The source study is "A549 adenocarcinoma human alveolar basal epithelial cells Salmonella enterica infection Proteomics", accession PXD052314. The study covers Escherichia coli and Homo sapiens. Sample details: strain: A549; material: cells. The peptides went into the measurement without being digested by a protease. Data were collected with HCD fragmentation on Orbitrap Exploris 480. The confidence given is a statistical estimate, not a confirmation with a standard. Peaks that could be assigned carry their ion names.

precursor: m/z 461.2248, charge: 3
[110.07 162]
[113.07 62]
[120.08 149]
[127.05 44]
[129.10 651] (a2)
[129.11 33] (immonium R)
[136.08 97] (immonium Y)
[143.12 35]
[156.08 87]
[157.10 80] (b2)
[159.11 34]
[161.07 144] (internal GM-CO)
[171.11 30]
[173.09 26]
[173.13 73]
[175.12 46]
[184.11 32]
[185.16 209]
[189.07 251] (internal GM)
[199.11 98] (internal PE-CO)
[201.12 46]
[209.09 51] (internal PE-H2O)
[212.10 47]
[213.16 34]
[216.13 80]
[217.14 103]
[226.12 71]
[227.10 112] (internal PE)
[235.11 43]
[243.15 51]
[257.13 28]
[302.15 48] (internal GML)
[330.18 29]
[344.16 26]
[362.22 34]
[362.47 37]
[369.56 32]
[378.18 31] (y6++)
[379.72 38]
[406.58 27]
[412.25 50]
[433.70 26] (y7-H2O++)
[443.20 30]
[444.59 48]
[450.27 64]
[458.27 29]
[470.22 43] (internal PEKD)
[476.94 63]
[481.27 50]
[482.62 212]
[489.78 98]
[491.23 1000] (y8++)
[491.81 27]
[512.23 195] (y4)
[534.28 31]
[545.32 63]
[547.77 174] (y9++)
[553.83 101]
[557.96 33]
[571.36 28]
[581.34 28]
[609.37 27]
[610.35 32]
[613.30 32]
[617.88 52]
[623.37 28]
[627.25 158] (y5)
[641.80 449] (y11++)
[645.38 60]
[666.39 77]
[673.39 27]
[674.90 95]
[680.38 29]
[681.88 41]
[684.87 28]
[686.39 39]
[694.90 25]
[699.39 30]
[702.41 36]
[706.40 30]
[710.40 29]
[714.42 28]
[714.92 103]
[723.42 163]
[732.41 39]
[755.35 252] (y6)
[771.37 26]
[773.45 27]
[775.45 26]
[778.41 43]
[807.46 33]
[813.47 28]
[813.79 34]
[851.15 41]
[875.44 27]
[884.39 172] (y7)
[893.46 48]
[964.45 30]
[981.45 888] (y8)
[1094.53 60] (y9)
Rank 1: VGMLPEKDCRYA [near certain, 99%]
Modified residues: none
Molecular formula: C59H96N16O18S2
Bond coverage: 8 of 11
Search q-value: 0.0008
Observed mass: 1380.653 Da